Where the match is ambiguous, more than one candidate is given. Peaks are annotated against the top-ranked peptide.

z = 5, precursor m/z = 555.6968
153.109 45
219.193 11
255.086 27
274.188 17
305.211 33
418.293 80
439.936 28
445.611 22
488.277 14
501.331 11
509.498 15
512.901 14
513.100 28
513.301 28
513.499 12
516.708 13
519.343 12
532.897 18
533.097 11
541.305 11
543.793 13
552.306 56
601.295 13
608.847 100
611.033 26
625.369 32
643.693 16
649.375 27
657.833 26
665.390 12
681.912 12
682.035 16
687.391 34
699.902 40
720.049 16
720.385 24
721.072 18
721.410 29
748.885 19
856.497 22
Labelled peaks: 608.847 is y10-H3PO4++, 418.293 is b1+, 552.306 is y9-H3PO4++, 305.211 is whole tag, 625.369 is b6-H3PO4++, 657.833 is y10++, 748.885 is y12-H3PO4++, 274.188 is y2+, 488.277 is y8-H3PO4++, 601.295 is y9++, 681.912 is b7-H3PO4++, 519.343 is b2+, 665.390 is y11-H3PO4++, 501.331 is b2-H2O+
Candidate sequences:
  [+304.2054]-LTNDK[+304.2054]S[+79.9663]ILQLRPEHS[+79.9663]VR (95%)
Modified residues: an iTRAQ 8-plex tag on the N-terminus, an iTRAQ 8-plex tag on K5, phosphorylation on S6 and phosphorylation on S15; Formula: C100[13C]14H198N34[15N]2O39P2; Precursor mass error: -0.9 ppm; Protein match: Uncharacterized protein (PHATRDRAFT_45037, B7FW91); Protein's organism: Phaeodactylum tricornutum; Stretches of unproven order: N3-I7, Q9-S15, V16-R17

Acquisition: The sample comes from Phaeodactylum tricornutum. Sample details: material: cells. Digest: trypsin. Spectra from LTQ Orbitrap Velos.